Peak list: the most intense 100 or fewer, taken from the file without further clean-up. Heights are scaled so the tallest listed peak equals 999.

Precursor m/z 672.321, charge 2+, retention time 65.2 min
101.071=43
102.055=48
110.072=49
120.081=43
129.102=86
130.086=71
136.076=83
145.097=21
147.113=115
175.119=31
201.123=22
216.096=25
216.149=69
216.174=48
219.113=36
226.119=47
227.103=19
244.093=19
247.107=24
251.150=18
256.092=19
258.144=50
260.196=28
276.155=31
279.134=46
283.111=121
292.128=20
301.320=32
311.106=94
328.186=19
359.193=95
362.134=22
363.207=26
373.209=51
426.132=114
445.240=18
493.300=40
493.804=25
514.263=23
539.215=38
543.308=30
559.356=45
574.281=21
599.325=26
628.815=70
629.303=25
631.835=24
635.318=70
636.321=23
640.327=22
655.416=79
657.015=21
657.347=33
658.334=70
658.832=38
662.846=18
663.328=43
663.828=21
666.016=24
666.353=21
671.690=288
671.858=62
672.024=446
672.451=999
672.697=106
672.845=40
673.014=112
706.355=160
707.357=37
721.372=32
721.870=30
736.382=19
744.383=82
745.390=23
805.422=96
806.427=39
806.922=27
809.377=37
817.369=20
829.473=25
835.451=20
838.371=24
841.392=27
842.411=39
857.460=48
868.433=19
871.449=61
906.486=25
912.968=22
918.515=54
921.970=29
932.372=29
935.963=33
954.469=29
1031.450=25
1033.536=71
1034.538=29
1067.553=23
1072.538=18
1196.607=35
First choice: M[+15.9949]YDLVAGSQCLK
Conf.: 99%
Modified residues: oxidation on M1
Calculated monoisotopic mass: 1342.6261 Da
Share of listed intensity explained: 26%
Bond coverage: 9 of 11
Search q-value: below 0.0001
Source protein: Glycerol-3-phosphate dehydrogenase, mitochondrial (Gpd2, Q64521)
Position in protein: 179-190
Assignments:
mz,ion
147.11,y1
260.20,y2
363.21,y3
635.32,y6
706.36,y7
805.42,y8
918.52,y9
1033.54,y10
1196.61,y11
311.11,b2
426.13,b3
539.22,b4
129.10,y1-H2O
130.09,y1-NH3
247.11,b2-CH4SO
362.13,b3-CH4SO
283.11,a2
216.10,internal AGS
328.19,internal DLV
101.07,Imm-Q
136.08,Imm-Y
636.32,y6 iso1
707.36,y7 iso1
806.43,y8 iso1
1034.54,y10 iso1

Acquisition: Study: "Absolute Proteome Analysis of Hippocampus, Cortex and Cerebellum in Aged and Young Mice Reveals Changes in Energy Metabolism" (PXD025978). Biological source: Mus musculus. Sample conditions: strain: C57BL/10J; extract: SDS lysate, MED FASP LysC and trypsin digest. The peptides come from proteins digested with trypsin. Mass spectrometer Q Exactive HF, fragmentation HCD.